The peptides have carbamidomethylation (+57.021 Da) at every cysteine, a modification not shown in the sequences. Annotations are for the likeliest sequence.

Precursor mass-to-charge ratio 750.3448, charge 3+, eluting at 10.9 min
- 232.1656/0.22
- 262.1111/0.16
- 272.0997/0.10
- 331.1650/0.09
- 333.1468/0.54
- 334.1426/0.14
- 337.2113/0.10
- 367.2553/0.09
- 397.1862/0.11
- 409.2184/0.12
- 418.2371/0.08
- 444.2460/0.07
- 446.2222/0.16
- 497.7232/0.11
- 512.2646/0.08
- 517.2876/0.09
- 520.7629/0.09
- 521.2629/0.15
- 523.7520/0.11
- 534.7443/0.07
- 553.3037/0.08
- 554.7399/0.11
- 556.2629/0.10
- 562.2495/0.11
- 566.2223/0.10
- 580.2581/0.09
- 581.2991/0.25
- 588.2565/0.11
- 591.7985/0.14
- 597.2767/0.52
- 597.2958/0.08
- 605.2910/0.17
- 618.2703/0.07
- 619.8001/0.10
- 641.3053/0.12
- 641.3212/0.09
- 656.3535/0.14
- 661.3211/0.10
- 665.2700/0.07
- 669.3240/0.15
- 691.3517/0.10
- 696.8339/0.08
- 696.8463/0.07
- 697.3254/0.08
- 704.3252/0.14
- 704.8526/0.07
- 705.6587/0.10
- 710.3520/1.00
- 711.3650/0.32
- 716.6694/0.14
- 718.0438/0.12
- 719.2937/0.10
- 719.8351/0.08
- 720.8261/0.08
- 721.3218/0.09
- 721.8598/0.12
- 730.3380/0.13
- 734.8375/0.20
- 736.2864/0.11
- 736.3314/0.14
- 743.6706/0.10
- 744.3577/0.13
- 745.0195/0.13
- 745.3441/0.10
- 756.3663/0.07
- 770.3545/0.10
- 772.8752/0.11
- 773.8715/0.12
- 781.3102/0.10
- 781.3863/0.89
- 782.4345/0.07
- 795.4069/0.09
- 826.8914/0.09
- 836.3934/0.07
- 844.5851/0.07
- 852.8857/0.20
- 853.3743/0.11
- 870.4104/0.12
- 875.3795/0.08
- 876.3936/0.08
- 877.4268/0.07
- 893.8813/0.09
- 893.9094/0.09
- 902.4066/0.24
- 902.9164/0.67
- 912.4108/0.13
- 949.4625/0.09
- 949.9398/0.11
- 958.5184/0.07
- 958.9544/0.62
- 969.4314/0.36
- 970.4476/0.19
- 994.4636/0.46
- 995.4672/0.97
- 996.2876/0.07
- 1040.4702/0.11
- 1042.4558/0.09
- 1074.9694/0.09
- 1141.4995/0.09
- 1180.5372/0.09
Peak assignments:
710.35 y6
781.39 y7
912.41 y8
969.43 y9
1040.47 y10
704.33 y14^2
772.88 y15^2
852.89 y16^2
902.41 y17^2
958.95 y18^2
994.46 y19^2
716.67 y20^3
734.84 b14^2
770.35 b15^2
826.89 b16^2
870.41 b17^2
893.91 y17-17^2
949.94 y18-18^2
744.36 parent-18^3
Sequence: TCAIVCHPNGVAGMALSYDGR
Match confidence: 99%
Mods: only the fixed ones
Elemental formula: C93H149N29O30S3
Theoretical neutral mass: 2248.0187 Da
Mass error: -2.7 ppm
Explained intensity: 32%
Cleavages seen: 14 of 20
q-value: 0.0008
Species: Mus musculus
Residues whose order the peaks leave open: P8-V11, Y18-R21

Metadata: This one is from Mus musculus. Recorded for this sample: method: nanoLC-MS/MS, timsTOF Pro. The peptides result from digestion with trypsin.